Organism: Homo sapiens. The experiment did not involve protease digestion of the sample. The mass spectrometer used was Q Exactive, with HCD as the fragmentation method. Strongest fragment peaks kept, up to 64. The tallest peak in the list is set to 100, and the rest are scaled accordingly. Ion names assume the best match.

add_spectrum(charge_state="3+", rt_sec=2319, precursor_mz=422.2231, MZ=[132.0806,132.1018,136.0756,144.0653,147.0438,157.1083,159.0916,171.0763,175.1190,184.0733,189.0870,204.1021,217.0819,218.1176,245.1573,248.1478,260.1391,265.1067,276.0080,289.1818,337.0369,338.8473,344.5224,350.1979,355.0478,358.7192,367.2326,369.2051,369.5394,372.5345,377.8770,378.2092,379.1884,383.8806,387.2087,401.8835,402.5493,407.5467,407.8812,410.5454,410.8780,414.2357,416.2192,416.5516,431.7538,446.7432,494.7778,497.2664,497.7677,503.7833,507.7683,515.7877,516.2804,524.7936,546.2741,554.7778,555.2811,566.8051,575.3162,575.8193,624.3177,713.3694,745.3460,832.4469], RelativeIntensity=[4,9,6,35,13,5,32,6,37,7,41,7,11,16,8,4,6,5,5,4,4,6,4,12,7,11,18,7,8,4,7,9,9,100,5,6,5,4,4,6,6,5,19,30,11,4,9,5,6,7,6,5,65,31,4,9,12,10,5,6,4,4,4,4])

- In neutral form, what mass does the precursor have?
  The m/z less the proton mass (1.00728), all multiplied by 3, is 1263.647 Da.

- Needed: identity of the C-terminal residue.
  R (arginine).

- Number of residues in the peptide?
  9 amino acid residues.

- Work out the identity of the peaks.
  157.1083	y1-H2O
159.0916	imm W
175.1190	y1
189.0870	a2
217.0819	b2
289.1818	y4^2+
350.1979	y7^3+
358.7192	y5-NH3^2+
367.2326	y5^2+
383.8806	y8^3+
416.2192	precursor-H2O^3+
416.5516	precursor-NH3^3+
431.7538	y6^2+
515.7877	y7-H2O^2+
516.2804	y7-NH3^2+
524.7936	y7^2+
566.8051	y8-NH3^2+
575.3162	y8^2+
575.8193	y8^2+ isotope

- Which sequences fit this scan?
  DTWERFVRR
Estimated confidence: near certain, 99%